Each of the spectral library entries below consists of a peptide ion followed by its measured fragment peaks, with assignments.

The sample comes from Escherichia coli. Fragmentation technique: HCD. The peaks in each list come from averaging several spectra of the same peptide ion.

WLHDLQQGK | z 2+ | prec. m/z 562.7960
120.081 62
129.102 53 y(1)-H2O
130.066 19
130.087 20 y(1)-NH3
136.076 11
147.113 29 y(1)
158.093 11
159.092 38 imm. W
169.097 14
171.113 41
175.119 62
183.077 15
186.124 17 y(2)-H2O
199.108 47
200.103 45
200.143 22
204.134 47 y(2)
209.104 13
233.165 41
251.150 13
252.134 25
253.093 32
255.149 51
261.159 15
270.145 48
272.176 54 a(2)
276.134 48
277.118 47
287.172 31 y(5)++
290.146 68
294.145 32
297.156 43
307.143 16
314.182 11 y(3)-H2O
315.165 22 y(3)-NH3
332.193 17 y(3)
348.163 13
351.202 27
370.209 11 int(LQQ)
378.180 15
398.204 58
410.215 18
413.214 100 y(7)++
437.230 16 b(3)
438.212 11
443.224 14 y(4)-NH3
445.208 13
462.236 38
469.756 11 y(8)++
492.223 14
494.237 21 int(HDLQ)
517.307 11
554.283 15 precursor-NH3++
573.335 28 y(5)
618.358 29
622.292 12
678.326 12
688.364 48 y(6)
689.386 65
793.357 18
825.422 56 y(7)
826.438 45 y(7) 13C
864.388 30
1011.453 13
Certainty: firm

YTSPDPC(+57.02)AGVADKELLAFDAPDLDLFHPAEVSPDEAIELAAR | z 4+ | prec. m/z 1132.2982
335.143 7
350.173 9
430.279 7 y(4)
441.198 7 int(PDLD)
485.217 8 int(PC(+57.02)AGV)
541.207 6 int(PDPC(+57.02)A)
564.230 17 b(5)
697.296 13
741.421 8
743.446 6 y(7)
784.409 8 y(15)++
826.465 6
839.413 8
843.926 6 y(16)-H2O++
850.404 9 b(16)-H2O++
852.931 13 y(16)++
872.488 15 y(8)
885.924 7 b(17)-H2O++
894.927 6 b(17)++
934.538 7
983.009 13 y(18)++
991.994 6
1024.475 7
1026.474 6
1040.525 7 y(19)++
1045.018 6
1048.435 8 b(10)
1066.527 6
1066.775 6
1084.564 23 y(10)
1097.065 14 y(20)++
1116.569 6
1123.603 10
1155.077 6
1155.591 9
1160.591 6
1172.590 19
1198.601 7
1199.087 6
1203.108 91 y(22)++
1212.619 8
1231.607 7
1238.631 48 y(23)++
1242.581 8
1270.660 14 y(12)
1296.145 47 y(24)++
1305.630 6
1321.990 62
1330.663 11
1360.331 7
1369.672 53 y(25)++
1392.344 13 y(39)+++
1399.705 8 y(13)
1405.189 51 y(26)++
1421.354 8 y(40)+++
1443.745 7
1461.734 20 y(27)++
1470.745 8 y(14)
1518.294 7 y(28)++
1518.776 11 y(28)++ 13C
1567.798 100 y(15)
1580.808 8
1583.294 6
1704.862 19 y(16)
Certainty: firm

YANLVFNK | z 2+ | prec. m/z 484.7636
101.071 2
102.055 2
110.071 9
119.049 3
120.081 19 imm. F
129.102 19 y(1)-H2O
130.086 6 y(1)-NH3
136.067 2
136.076 100 imm. Y
141.067 2
143.119 2
147.044 3
147.113 13 y(1)
156.077 3
157.134 2
158.092 4 int(AN-CO)
162.092 2
169.134 2
173.129 4
175.119 12
183.113 3
185.094 2
185.129 2
185.165 4 int(LV-CO)
186.087 10 int(AN)
187.144 11
200.139 10 int(NL-CO)
201.124 3
207.113 29 a(2)
209.092 2
213.160 4 int(LV)
215.139 4
219.149 2 int(VF-CO)
226.119 7
228.135 11 int(NL)
235.107 9 b(2)
243.110 2
244.130 6 y(2)-NH3
247.145 2 int(VF)
254.150 3 y(4)++
260.196 3
261.156 17 y(2)
262.120 3 int(FN)
283.103 4
283.146 2
285.157 3
299.172 11 int(ANL)
327.203 7 int(NLV)
349.151 6 b(3)
353.219 4
361.244 3
373.190 2
382.173 3
391.196 4 y(3)-NH3
396.193 2
398.242 2 int(ANLV)
408.224 17 y(3)
474.331 2
507.293 7 y(4)
578.298 2
622.335 2
652.317 2
653.321 2
734.422 3 y(6)
Certainty: firm